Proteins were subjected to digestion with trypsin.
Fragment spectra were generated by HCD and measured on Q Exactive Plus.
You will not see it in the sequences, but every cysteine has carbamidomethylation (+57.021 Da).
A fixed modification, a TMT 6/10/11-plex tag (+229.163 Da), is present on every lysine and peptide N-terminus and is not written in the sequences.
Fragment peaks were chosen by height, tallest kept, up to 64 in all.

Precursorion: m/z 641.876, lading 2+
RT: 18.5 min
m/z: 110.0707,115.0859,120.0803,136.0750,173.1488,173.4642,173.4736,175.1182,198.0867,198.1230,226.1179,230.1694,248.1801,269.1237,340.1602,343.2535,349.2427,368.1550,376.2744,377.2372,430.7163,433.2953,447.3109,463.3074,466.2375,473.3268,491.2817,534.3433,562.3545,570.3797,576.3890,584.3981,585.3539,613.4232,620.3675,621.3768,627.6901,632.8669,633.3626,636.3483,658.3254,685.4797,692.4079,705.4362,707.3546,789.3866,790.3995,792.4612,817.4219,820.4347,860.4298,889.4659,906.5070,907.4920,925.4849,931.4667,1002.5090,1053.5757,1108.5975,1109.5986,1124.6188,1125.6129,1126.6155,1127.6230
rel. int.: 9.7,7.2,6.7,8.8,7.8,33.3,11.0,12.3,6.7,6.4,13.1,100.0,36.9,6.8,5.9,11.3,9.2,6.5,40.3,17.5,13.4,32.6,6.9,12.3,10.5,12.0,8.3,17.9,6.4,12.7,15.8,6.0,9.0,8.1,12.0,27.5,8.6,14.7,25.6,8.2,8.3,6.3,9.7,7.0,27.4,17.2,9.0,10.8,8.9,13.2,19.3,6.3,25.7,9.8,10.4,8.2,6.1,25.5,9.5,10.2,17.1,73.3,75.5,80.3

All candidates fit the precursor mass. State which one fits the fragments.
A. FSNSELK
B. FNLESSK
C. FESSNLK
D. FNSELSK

D, sequence FNSELSK.

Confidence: 90%
Explained peaks:
tag ion	230.1694
y_1	376.2744
b_4	707.3546
y_6	906.5070
parent-NH3^2+	633.3626
b_1	377.2372
y_3	576.3890
parent-H2O^2+	632.8669
b_5	820.4347
y_2	463.3074
y_5	792.4612
a_1	349.2427
b_2	491.2817
y_4	705.4362
imm(F)	120.0803
b_6-H2O	889.4659